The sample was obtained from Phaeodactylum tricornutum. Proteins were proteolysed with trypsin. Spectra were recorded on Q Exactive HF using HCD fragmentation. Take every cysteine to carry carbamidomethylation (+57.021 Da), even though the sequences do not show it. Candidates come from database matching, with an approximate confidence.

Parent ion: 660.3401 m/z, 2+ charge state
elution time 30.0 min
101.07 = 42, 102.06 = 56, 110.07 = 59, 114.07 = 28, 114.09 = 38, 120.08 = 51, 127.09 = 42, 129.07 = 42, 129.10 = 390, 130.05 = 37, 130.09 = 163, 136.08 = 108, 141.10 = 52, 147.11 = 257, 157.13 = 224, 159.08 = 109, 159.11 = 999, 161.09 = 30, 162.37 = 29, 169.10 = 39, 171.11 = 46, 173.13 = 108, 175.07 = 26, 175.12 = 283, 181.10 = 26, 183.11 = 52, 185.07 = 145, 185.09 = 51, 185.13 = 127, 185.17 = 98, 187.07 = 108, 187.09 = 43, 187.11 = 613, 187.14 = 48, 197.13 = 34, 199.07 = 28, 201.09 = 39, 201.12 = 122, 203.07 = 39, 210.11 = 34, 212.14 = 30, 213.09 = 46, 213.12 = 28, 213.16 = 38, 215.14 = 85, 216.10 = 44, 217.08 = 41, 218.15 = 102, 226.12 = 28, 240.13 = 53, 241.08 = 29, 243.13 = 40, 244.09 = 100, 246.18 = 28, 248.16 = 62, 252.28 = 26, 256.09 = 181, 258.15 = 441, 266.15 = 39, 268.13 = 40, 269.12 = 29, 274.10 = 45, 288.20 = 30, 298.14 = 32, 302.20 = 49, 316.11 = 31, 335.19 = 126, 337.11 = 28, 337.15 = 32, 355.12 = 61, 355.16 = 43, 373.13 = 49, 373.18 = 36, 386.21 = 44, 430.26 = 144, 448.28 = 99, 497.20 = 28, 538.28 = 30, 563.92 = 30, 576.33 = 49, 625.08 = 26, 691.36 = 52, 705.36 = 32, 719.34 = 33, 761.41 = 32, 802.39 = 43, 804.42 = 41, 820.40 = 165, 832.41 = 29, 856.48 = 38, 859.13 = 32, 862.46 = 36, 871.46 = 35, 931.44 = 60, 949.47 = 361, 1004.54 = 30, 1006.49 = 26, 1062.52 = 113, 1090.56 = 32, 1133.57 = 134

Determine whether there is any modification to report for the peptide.
Modifications to report: none.

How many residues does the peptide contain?
Number of residues: 12.

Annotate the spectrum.
| m/z | ion |
|---|---|
| 101.07 | imm. Q |
| 102.06 | imm. E |
| 129.10 | y1-18 |
| 130.09 | y1-17 |
| 147.11 | y1 |
| 157.13 | AL-28 internal |
| 159.11 | a2 |
| 169.10 | b2-18 |
| 171.11 | VA internal |
| 173.13 | LS-28 internal |
| 183.11 | LS-18 internal |
| 185.13 | AL internal |
| 187.11 | b2 |
| 201.12 | LS internal |
| 215.14 | LE-28 internal |
| 216.10 | DQ-28 internal |
| 240.13 | b3-18 |
| 243.13 | LE internal |
| 244.09 | DQ internal |
| 248.16 | y2 |
| 258.15 | b3 |
| 335.19 | y3 |
| 430.26 | y4-18 |
| 448.28 | y4 |
| 576.33 | y5 |
| 691.36 | y6 |
| 802.39 | y7-18 |
| 820.40 | y7 |
| 931.44 | y8-18 |
| 1062.52 | y9 |
| 1133.57 | y10 |

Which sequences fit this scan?
SVALEEDQLSTK
Estimated probability: 99%